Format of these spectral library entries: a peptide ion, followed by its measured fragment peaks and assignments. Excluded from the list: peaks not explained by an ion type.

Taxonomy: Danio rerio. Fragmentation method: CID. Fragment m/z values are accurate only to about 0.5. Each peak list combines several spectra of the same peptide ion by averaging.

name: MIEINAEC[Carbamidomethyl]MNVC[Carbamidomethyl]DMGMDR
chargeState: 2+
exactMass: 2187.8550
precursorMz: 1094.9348
x: [478.20,609.40,724.40,725.40,867.40,884.40,885.40,908.40,983.40,984.40,1086.00,1228.60,1229.60,1288.60,1289.60,1305.60,1306.60,1388.60,1389.60,1465.60,1517.60,1588.60,1702.60,1703.60]
abundance: [31,35,29,16,17,100,47,20,26,17,22,19,18,20,16,39,23,36,29,15,21,16,17,22]
annotation: ["y4","y5","y6","y6 13C","y7-NH3","y7","y7 13C","y15++","y8","y8 13C","precursor-H2O++","y10","y10 13C","b11-NH3","b11-NH3 13C","b11","b11 13C","y11","y11 13C","b12","y12","y13","y14","y14 13C"]
Assignment confidence: confident

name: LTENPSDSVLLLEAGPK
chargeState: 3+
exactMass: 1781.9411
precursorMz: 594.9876
x: [244.20,301.20,372.20,458.20,463.20,501.40,519.80,528.80,576.40,585.40,589.00,614.40,641.80,706.40,727.40,729.40,742.00,785.00,826.40,840.60,943.40,1056.60,1169.60]
abundance: [11,50,29,29,28,47,15,62,24,67,54,100,30,23,32,12,29,15,17,27,32,34,17]
annotation: ["y2","y3","y4","b4","b9-H2O++","y5","b10-H2O++","b10++","b11-H2O++","b11++","precursor-H2O+++","y6","b12++","b13++","y7","a7","b14++","y15++","b8-H2O or y16-H2O++","y8","b9","b10","b11"]
Assignment confidence: confident